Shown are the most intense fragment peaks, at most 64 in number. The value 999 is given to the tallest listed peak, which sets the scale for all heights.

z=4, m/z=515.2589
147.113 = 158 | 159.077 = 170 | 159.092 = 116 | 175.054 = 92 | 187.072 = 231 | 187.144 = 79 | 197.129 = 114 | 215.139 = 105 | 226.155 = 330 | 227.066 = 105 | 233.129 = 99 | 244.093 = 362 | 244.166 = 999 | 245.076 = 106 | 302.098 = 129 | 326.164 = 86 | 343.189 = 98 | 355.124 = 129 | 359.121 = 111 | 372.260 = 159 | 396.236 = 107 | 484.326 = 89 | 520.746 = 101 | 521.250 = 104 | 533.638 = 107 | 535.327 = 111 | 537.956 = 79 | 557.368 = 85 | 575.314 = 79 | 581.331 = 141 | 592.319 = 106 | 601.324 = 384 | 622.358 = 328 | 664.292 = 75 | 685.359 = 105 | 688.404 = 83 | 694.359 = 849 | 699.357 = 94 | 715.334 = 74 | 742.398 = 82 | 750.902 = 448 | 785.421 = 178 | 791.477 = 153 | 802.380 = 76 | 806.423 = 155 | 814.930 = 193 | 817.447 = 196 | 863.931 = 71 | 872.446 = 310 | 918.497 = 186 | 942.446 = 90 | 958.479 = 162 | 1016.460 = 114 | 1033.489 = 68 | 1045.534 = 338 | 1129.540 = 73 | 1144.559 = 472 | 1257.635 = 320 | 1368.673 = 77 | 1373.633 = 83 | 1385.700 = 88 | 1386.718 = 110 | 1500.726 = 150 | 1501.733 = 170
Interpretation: AGGEDQLWRPYYSYKPK (high, 99%)
Chemical formula: C96H136N24O27; Monoisotopic mass: 2057.0007 Da; Error: +2.8 ppm; Share of listed intensity explained: 61%; Protein: Zinc finger and BTB domain-containing protein 4 (ZBTB4, Q9P1Z0); Neutral mass: 2057.006 Da; Residues whose order the peaks leave open: A1-E4, P10-Y11
Peak annotations: y1 +K = 147.113; y2 +P = 244.166; y3 +K = 372.260; y4 +Y = 535.327; y5 +S = 622.358; y6 +Y = 785.421; y8 +PY = 1045.534; y9^2+ +R = 601.324; y10^2+ +W = 694.359; y11^2+ +L = 750.902; y12^2+ +Q = 814.930; y13^2+ +D = 872.446; y2-18 = 226.155; y9-18^2+ = 592.319; y10-18^2+ = 685.359; y11-17^2+ = 742.398; y12-17^2+ = 806.423; y13-17^2+ = 863.931; internal GE-28 = 159.077; internal GE = 187.072; internal ED-18 = 227.066; internal DQ = 244.093; internal ED = 245.076; internal GED = 302.098; internal WR = 343.189; internal GGED = 359.121; internal PYYSYK = 802.380; Imm-W = 159.092

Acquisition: Taxonomy: Homo sapiens. Experimental condition: strain: U2OS; treatment: hydroxyurea; time: 24 h; extract: His10-SUMO-2 conjugate purification (denaturing). The proteins had been digested by trypsin. These are HCD spectra.